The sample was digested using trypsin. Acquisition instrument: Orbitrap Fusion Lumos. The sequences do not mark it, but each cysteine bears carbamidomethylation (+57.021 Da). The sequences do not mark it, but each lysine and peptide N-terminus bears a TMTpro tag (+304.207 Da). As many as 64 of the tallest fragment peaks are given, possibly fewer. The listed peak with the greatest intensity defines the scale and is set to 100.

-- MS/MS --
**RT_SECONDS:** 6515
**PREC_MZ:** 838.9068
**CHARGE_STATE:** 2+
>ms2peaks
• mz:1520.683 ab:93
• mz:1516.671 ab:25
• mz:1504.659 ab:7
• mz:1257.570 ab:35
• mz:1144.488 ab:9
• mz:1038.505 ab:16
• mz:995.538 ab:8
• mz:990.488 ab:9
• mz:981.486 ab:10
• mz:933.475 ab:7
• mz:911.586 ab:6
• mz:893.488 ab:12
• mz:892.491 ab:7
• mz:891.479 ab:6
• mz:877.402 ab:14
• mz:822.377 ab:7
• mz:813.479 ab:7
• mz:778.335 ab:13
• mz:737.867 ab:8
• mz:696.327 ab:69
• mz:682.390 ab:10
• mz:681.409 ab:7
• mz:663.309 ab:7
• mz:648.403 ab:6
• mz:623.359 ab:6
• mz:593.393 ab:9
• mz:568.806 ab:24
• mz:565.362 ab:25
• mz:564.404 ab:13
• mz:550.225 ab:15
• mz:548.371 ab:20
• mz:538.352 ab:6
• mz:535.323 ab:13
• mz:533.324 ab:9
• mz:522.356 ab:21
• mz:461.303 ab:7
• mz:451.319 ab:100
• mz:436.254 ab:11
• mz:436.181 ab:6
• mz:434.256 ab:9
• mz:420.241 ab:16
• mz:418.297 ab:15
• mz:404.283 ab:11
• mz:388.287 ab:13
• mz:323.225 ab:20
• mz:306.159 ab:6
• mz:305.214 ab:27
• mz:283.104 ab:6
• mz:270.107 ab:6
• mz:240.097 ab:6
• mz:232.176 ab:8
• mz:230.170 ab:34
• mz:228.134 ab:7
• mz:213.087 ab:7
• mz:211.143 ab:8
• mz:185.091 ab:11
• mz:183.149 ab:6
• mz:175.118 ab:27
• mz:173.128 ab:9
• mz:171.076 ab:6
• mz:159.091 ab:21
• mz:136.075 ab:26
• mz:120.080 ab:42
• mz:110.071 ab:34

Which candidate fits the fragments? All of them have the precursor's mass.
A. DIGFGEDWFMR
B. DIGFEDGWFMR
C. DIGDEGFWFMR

B (DIGFEDGWFMR).

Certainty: 99%
Peak annotations: F immonium (120.080) | W immonium (159.091) | y1 (175.118) | whole tag (305.214) | y2 (306.159) | b1 (420.241) | b2 (533.324) | y5 (696.327) | b6 (981.486) | b7 (1038.505) | y9 (1144.488) | y10 (1257.570)